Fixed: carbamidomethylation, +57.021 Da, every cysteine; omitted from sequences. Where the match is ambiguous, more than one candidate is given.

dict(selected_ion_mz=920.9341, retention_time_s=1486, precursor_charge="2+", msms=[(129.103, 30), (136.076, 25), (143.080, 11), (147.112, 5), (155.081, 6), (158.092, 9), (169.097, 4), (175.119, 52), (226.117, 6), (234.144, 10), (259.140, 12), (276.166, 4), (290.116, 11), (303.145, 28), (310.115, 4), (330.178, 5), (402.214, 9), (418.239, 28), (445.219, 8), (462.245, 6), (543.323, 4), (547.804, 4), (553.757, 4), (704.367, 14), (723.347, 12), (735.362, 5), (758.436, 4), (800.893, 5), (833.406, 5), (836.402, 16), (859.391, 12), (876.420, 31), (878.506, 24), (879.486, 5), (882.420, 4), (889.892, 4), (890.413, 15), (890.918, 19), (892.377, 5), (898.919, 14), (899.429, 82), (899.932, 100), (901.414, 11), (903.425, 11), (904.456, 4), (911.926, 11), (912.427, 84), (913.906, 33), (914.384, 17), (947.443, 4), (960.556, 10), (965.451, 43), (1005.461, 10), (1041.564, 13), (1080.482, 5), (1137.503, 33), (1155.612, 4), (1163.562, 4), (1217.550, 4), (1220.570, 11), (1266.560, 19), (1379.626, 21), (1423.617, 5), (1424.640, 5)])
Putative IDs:
- [+43.0058]-VYRIEGDETSTEAATR - near certain
Molecular formula: C75H121N23O31
Matched intensity: 47%
Bonds covered: 11 of 15
Species: Homo sapiens
Precursor neutral mass: 1839.854 Da
Peak assignments: y1 175.119; y2 276.166; y4 418.239; y7 735.362; y8 836.402; y9 965.451; y10 1080.482; y11 1137.503; y12 1266.560; y13 1379.626; b1 143.080; b3 462.245; b5 704.367; b7 876.420; b8 1005.461; b9++ 553.757; b12 1423.617; y1-NH3 158.092; y2-NH3 259.140; y3-NH3 330.178; y9-H2O 947.443; b3-NH3 445.219; b7-NH3 859.391; p-H2O++ 911.926; p-NH3++ 912.427; Y immonium 136.076

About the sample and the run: Derived from Homo sapiens. Sample details: material: lung tissue; clinical group: lung squamous cell carcinoma tumor; method: label-free LC-MS/MS, Q Exactive, basic reversed-phase fractionation; fraction: bRPLC fraction 12. Protein digestion was performed with trypsin. How were the ions fragmented? By HCD.